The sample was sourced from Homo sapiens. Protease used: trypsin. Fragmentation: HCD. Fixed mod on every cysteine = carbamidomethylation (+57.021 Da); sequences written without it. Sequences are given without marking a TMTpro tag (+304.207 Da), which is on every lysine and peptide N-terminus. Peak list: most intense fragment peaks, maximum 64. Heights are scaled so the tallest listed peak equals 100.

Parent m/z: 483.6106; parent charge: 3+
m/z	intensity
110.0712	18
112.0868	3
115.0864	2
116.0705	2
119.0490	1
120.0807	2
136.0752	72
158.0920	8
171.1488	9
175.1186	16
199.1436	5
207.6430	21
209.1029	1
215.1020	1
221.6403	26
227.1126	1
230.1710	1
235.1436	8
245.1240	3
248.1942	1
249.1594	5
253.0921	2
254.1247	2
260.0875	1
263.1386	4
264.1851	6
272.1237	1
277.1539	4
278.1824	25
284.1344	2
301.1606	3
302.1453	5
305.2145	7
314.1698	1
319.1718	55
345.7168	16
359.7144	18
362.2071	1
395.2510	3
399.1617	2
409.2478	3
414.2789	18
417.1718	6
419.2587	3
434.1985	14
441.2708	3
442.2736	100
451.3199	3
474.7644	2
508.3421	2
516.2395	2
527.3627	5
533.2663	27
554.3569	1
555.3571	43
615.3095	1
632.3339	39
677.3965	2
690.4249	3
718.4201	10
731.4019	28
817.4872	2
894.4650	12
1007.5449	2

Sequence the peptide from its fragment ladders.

The neutral mass calculated from the precursor m/z 483.6106 and charge 3+ is 1447.810 Da.

y ions, from the C-terminus, starting at water plus a proton (19.018):
y1 175.1186: +156.1008 = R
y3 319.1718: +144.0532 = perhaps G + S (order unknown)
y4 434.1985: +115.0267 = D
y5 533.2663: +99.0678 = V
y6 632.3339: +99.0676 = V
y7 731.4019: +99.0680 = V
y8 894.4650: +163.0631 = Y
y9 1007.5449: +113.0799 = L/I
The gap from the last y ion to the whole peptide (MH+) is 441.27, which corresponds to H with the terminal +304.21

b ions, from the N-terminus, starting at a proton (1.007):
b1 442.2736: +441.2663 = H with the terminal +304.21
b2 555.3571: +113.0835 = L/I
b3 718.4201: +163.0630 = Y
b4 817.4872: +99.0671 = V

These steps get as far as HLYVVVD[144.0532]R, leaving the gaps open. Any L could be I.

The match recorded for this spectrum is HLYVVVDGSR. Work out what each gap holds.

GS weighs 144.053, for the gap of 144.0532.
Total: 1447.811 Da calculated, 1447.810 Da from the precursor.

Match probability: 99%
Peak identities:
175.1186  y1
319.1718  y3
434.1985  y4
533.2663  y5
632.3339  y6
731.4019  y7
894.4650  y8
1007.5449  y9
442.2736  b1
221.6403  b1^2
555.3571  b2
278.1824  b2^2
718.4201  b3
359.7144  b3^2
817.4872  b4
409.2478  b4^2
158.0920  y1-17
245.1240  y2-17
301.1606  y3-18
302.1453  y3-17
417.1718  y4-17
516.2395  y5-17
615.3095  y6-17
414.2789  a1
527.3627  a2
690.4249  a3
171.1488  int VV-28
199.1436  int VV
215.1020  int VD
235.1436  int YV-28
249.1594  int LY-28
260.0875  int DGS
263.1386  int YV
272.1237  int VDG
277.1539  int LY
314.1698  int VVD
362.2071  int YVV
110.0712  Imm-H
112.0868  Imm-R-17
136.0752  Imm-Y
305.2145  intact tag